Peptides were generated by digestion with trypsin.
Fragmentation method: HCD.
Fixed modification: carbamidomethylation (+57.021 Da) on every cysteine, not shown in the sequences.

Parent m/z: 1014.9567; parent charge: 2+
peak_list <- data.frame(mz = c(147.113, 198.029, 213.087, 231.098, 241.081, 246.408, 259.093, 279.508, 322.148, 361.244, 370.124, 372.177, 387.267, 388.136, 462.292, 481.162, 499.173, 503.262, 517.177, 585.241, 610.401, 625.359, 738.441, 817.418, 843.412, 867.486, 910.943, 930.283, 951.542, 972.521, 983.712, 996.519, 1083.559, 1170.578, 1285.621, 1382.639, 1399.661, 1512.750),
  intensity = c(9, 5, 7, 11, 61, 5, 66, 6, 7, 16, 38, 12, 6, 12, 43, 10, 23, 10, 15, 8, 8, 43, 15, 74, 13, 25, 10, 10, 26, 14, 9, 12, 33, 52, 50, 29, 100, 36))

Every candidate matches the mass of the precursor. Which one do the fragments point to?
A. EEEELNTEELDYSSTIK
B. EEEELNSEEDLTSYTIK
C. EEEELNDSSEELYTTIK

Which one? C, EEEELNDSSEELYTTIK. b and y ions with a match: 8 for A, 8 for B and 15 for C.

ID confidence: confident
Fragment assignments: 147.113 [y1] | 231.098 [a2] | 241.081 [b2-H2O] | 259.093 [b2] | 361.244 [y3] | 370.124 [b3-H2O] | 372.177 [int(EEL)] | 388.136 [b3] | 462.292 [y4] | 499.173 [b4-H2O] | 517.177 [b4] | 625.359 [y5] | 738.441 [y6] | 867.486 [y7] | 996.519 [y8] | 1083.559 [y9] | 1170.578 [y10] | 1285.621 [y11] | 1382.639 [y12-NH3] | 1399.661 [y12] | 1512.750 [y13]